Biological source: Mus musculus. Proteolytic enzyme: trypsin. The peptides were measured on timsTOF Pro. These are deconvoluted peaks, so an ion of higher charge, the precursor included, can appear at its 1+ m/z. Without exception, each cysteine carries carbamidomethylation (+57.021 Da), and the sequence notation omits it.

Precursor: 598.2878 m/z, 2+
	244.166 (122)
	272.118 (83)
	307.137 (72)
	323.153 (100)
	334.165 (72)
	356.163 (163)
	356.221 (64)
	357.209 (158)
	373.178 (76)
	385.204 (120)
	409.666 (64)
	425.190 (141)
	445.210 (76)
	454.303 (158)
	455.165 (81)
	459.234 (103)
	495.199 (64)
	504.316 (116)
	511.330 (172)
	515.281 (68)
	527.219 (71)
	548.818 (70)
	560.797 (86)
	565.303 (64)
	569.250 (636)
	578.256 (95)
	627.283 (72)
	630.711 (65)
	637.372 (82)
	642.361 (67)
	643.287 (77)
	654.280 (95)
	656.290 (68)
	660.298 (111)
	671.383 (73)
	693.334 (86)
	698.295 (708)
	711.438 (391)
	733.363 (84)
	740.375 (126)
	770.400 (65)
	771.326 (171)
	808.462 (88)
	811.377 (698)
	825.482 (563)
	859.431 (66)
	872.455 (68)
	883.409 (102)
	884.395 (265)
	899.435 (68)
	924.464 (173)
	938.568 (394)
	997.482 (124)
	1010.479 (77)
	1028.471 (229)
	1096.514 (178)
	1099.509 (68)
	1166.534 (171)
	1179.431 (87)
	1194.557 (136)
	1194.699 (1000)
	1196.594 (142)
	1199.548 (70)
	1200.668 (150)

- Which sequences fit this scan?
  VGDLLEFSCR
How sure: 99%

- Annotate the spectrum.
  int. LLE	356.22
b4	385.20
y4	569.25
y5	698.30
y6	811.38
y7	924.46
y9	1096.51